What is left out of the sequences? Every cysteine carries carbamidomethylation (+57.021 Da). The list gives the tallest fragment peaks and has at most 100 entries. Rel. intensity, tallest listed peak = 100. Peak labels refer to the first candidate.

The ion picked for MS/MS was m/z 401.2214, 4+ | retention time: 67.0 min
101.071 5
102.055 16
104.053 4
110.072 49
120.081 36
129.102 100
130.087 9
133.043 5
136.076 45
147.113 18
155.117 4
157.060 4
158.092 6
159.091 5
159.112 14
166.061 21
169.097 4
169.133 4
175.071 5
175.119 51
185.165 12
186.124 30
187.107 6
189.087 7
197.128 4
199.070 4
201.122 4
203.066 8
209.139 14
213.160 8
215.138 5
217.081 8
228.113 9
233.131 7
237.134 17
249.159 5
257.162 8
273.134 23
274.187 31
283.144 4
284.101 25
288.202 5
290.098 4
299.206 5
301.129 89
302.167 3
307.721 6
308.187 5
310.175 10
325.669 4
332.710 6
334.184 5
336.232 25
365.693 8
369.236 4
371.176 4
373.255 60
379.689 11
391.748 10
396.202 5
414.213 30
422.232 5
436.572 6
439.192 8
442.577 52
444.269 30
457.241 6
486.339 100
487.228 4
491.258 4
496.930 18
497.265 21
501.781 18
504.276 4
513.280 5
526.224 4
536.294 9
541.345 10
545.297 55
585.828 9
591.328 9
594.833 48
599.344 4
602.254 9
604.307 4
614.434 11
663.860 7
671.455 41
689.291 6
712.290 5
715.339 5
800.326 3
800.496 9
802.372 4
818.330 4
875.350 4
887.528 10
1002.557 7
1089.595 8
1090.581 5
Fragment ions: 175.119 -> y1; 274.187 -> y2; 373.255 -> y3; 486.339 -> y4; 614.434 -> y5; 307.721 -> y5^2; 671.455 -> y6; 336.232 -> y6^2; 800.496 -> y7; 887.528 -> y8; 444.269 -> y8^2; 1002.557 -> y9; 501.781 -> y9^2; 1089.595 -> y10; 545.297 -> y10^2; 594.833 -> y11^2; 442.577 -> y12^3; 496.930 -> y13^3; 414.213 -> b3; 513.280 -> b4; 715.339 -> b6; 802.372 -> b7; 158.092 -> y1-NH3; 257.162 -> y2-NH3; 299.206 -> y5-NH3^2; 391.748 -> y7-H2O^2; 536.294 -> y10-H2O^2; 585.828 -> y11-H2O^2; 396.202 -> b3-H2O; 249.159 -> a2; 159.112 -> int VS-CO; 169.097 -> int VS-H2O; 175.071 -> int SD-CO; 185.165 -> int LV-CO; 186.124 -> int GK; 187.107 -> int VS; 189.087 -> int SE-CO; 199.070 -> int SE-H2O; 203.066 -> int SD; 209.139 -> int HV-CO; 213.160 -> int LV; 217.081 -> int SE; 237.134 -> int HV; 273.134 -> int YH-CO; 290.098 -> int SDS; 301.129 -> int YH; 439.192 -> int HVSD; 487.228 -> int YHVS; 102.055 -> imm(E); 110.072 -> imm(H); 136.076 -> imm(Y); 497.265 -> y13^3 M+1
Candidate: LYHVSDSEGKLVVR 99%
Mods: none
Elemental formula: C71H116N20O22
Theoretical neutral mass: 1600.8573 Da
Precursor error: -0.5 ppm
Share of listed intensity explained: 71%
Cleavages seen: 13 of 13
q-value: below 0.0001
From protein: Villin-1 (Vil1, Q62468)
Residues: 255-268
Species: Mus musculus
Precursor neutral mass: 1600.856 Da

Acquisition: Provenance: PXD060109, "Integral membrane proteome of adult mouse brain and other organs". The sample originates from Mus musculus. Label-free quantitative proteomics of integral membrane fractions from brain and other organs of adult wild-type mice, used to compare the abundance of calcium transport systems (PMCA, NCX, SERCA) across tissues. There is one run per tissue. Recorded for this sample: genotype: wild type; material: kidney; extract: integral membrane fraction (carbonate-extracted); time: adult. Proteins were subjected to digestion with trypsin.